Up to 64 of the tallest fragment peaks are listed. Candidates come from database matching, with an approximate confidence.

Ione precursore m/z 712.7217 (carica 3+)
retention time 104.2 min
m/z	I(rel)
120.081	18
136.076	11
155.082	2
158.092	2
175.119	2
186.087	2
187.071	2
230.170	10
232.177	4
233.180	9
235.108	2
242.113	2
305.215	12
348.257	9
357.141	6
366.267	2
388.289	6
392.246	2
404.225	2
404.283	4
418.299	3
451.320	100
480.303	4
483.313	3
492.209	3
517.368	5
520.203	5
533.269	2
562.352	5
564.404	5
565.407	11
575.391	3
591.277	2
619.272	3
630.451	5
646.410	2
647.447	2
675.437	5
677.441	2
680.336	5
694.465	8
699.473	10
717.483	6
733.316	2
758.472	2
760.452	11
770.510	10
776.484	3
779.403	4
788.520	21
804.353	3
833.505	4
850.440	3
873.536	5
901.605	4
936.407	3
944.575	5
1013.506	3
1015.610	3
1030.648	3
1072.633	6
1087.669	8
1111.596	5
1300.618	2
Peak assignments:
936.407 → y(9)
404.283 → b(1)
517.368 → b(2)
630.451 → b(3)
717.483 → b(4)
788.520 → b(5)
901.605 → b(6)
1030.648 → b(7)
1087.669 → b(8)
186.087 → y(2)-H2O
187.071 → y(2)-NH3
699.473 → b(4)-H2O
770.510 → b(5)-H2O
242.113 → int PGS
357.141 → int PGSD
492.209 → int DYVN
520.203 → int PGSDY
619.272 → int PGSDYV
136.076 → immonium Y
305.215 → whole tag
Peptide candidates:
* [TMTpro]-VLLSAIEGIPGSDYVNAN [99%]
Explained intensity: 30%
Source protein: protein-tyrosine-phosphatase (Ptprd, A0ABK0LD14)
Position in protein: 1414-1431
Taxon: Rattus norvegicus
Precursor neutral mass: 2135.143 Da
Cleavage: one end was not made by the enzyme
Stretches of unproven order: P10-N18

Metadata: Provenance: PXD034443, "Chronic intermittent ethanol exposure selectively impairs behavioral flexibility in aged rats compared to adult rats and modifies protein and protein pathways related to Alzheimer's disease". The sample derives from Rattus norvegicus. Conditions of this sample: material: hippocampus; time: aged (70 weeks old at start); tmt mix: ethanol gavage and water gavage rats; fraction: 8. Digested with trypsin. These spectra were measured on Q Exactive HF.